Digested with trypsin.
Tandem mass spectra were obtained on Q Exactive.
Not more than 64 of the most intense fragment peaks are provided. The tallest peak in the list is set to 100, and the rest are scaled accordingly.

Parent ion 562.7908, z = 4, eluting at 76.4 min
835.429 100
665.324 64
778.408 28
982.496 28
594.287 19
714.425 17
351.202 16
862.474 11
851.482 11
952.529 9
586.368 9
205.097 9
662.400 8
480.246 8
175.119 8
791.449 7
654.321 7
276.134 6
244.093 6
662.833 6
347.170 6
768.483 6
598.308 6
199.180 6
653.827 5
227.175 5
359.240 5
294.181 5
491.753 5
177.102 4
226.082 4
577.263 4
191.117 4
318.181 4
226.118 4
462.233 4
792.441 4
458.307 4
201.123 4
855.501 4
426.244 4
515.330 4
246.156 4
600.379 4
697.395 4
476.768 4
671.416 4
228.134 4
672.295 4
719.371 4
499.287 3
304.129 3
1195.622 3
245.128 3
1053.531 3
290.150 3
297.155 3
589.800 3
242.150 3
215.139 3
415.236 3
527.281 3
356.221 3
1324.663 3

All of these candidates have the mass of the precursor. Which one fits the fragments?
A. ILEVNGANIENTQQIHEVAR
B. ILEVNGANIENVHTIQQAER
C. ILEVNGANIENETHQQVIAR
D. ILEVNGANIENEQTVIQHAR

Selected: C, ILEVNGANIENETHQQVIAR. A count of matched b and y ions gives 10 for A, 11 for B, 19 for C and 13 for D.

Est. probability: 90%
Identified fragments:
  175.119 y1
  246.156 y2
  359.240 y3
  458.307 y4
  586.368 y5
  714.425 y6
  851.482 y7
  426.244 y7 2+
  952.529 y8
  476.768 y8 2+
  318.181 y8 3+
  1195.622 y10
  598.308 y10 2+
  1324.663 y11
  662.833 y11 2+
  719.371 y12 2+
  227.175 b2
  356.221 b3
  697.395 b7
  589.800 y10-NH3 2+
  653.827 y11-H2O 2+
  654.321 y11-NH3 2+
  199.180 a2